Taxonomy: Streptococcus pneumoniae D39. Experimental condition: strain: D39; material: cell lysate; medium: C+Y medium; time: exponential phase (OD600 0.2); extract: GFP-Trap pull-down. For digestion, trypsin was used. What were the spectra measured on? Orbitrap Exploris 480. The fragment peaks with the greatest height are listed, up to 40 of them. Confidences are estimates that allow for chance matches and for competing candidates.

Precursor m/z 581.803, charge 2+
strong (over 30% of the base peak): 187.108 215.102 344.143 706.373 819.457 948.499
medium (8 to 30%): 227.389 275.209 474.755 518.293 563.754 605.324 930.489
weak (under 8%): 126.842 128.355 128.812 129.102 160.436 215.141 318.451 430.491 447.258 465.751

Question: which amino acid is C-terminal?
K, that is, lysine.

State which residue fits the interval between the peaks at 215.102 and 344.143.
The residue matching the gap of 129.041 is glutamate (E), residue mass 129.043.

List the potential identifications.
DVELTSAGDKK
Match confidence: 99%

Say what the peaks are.
187.11: a2, 706.37: y7, 215.10: b2, 948.50: y9, 819.46: y8, 344.14: b3, 605.32: y6, 275.21: y2, 930.49: y9-H2O, 474.76: y9^2, 518.29: y5, 129.10: y1-H2O, 447.26: y4, 215.14: int(LT), 465.75: y9-H2O^2

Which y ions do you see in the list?
y2, y4, y5, y6, y7, y8 and y9.